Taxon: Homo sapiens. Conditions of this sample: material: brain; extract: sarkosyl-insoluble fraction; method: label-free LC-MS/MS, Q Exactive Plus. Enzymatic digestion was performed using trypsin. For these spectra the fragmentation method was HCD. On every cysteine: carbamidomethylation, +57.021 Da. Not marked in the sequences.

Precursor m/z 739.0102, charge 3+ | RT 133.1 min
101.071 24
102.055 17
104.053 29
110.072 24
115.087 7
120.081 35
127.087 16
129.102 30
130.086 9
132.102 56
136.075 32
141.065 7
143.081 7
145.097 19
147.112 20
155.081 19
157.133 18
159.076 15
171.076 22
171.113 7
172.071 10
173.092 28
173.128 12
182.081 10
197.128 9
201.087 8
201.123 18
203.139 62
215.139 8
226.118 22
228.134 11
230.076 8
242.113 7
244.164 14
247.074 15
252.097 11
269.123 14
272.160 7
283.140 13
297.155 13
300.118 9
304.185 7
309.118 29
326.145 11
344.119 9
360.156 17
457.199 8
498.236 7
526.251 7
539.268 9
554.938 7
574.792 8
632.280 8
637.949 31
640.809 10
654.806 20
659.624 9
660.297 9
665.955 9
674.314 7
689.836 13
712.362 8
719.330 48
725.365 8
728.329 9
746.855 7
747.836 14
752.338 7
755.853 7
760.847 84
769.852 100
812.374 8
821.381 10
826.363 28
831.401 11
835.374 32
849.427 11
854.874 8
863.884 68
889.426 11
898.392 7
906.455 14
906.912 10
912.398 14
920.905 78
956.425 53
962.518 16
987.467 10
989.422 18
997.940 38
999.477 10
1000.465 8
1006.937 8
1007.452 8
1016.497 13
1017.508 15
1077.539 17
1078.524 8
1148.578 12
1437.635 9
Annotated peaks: y1 132.10, y2 203.14, y3 304.19, y14²⁺ 752.34, b2 230.08, b3 344.12, b4 457.20, b6 712.36, b7 849.43, b8 962.52, b9 1077.54, b9²⁺ 539.27, b10 1148.58, b10²⁺ 574.79, b11²⁺ 654.81, b12 1437.64, b12²⁺ 719.33, b13²⁺ 769.85, b14²⁺ 835.37, b15²⁺ 863.88, b16²⁺ 920.91, b17²⁺ 956.43, b18²⁺ 1006.94, y7-NH3 660.30, y15-H2O²⁺ 821.38, b13-H2O²⁺ 760.85, b14-H2O²⁺ 826.36, b15-H2O²⁺ 854.87, b16-NH3²⁺ 912.40, b18-H2O²⁺ 997.94, int. AT-CO 145.10, int. AT-H2O 155.08, int. GN 172.07, int. AT 173.09, int. NL 228.13, immonium E 102.06, immonium M 104.05, immonium H 110.07
Peptide: DNNLVRHLDACETMGNATAI
Certainty: secure
PTMs: only the fixed ones; Precursor neutral mass: 2214.009 Da; Termini: one end was not made by the enzyme